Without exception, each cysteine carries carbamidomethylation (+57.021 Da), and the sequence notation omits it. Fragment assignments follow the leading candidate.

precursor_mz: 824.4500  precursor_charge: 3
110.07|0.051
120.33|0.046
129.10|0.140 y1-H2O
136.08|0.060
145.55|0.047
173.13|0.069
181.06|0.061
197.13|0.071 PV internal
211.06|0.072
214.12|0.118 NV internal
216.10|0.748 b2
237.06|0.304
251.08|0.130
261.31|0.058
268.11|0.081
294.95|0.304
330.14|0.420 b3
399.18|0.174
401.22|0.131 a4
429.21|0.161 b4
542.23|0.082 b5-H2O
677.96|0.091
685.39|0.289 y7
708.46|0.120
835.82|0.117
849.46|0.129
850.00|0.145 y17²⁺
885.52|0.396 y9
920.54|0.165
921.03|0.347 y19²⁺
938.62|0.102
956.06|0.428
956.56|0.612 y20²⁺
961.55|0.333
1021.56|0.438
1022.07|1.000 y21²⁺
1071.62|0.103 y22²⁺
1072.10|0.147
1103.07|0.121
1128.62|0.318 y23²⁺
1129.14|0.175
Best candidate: SQNVMAAASIAN(deam)IVKSSLGPVGLDK
Match confidence: 90%
Monoisotopic mass: 2470.3101 Da
Mass error: +7.3 ppm
Share of listed intensity explained: 57%
Protein: T-complex protein 1 subunit alpha (TCP1, P17987)
Location: 19-43
Protein's organism: Homo sapiens

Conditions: The material is from Homo sapiens. The proteins had been digested by trypsin. MS/MS fragmentation: HCD.